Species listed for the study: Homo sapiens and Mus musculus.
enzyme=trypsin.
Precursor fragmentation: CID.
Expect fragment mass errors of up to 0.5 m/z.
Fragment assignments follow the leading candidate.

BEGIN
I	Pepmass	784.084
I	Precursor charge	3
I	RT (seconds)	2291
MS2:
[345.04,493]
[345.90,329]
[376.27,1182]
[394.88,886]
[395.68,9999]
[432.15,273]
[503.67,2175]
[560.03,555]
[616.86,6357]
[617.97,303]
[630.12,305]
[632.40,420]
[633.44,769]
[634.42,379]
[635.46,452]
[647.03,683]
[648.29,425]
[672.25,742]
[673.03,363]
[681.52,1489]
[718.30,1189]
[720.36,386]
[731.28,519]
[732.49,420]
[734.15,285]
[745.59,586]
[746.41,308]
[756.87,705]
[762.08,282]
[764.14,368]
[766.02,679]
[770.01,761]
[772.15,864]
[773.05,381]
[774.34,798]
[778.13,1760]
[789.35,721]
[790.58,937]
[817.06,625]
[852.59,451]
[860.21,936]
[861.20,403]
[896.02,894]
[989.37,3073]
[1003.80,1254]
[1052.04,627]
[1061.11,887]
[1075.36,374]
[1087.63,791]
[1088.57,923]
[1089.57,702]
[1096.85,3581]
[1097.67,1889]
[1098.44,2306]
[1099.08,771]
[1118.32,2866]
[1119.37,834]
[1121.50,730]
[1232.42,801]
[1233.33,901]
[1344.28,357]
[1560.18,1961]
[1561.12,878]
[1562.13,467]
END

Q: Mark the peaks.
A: 395.68 -> y3++ | 616.86 -> y7++ | 989.37 -> b8 | 1118.32 -> b9 | 503.67 -> y5++ | 778.13 -> precursor-H2O+++ | 681.52 -> y8++ | 1003.80 -> y15++ | 718.30 -> b5 | 376.27 -> y1 | 790.58 -> y3 | 860.21 -> b7 | 896.02 -> y13++ | 1119.37 -> b9 isotope | 1232.42 -> y7 | 789.35 -> b6 | 817.06 -> y11++ | 345.04 -> b1 | 852.59 -> y12++ | 861.20 -> b7 isotope | 630.12 -> b4-NH3 | 432.15 -> b2

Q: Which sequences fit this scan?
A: (+229.16)-DSQSAAAEEPETDGK(+229.16)K(+229.16)
Reliability: 0.99

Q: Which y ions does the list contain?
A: y1, y3, y5, y7, y8, y11, y12, y13 and y15.

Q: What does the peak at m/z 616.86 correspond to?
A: The signal at m/z 616.86 is annotated y7++: the last 7 residues (PETDGKK), charge 2+.

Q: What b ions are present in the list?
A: b1, b2, b5, b6, b7, b8 and b9.

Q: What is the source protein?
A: Protein PRRC2A (Prrc2a, Q7TSC1, Mus musculus), residues 360 to 375.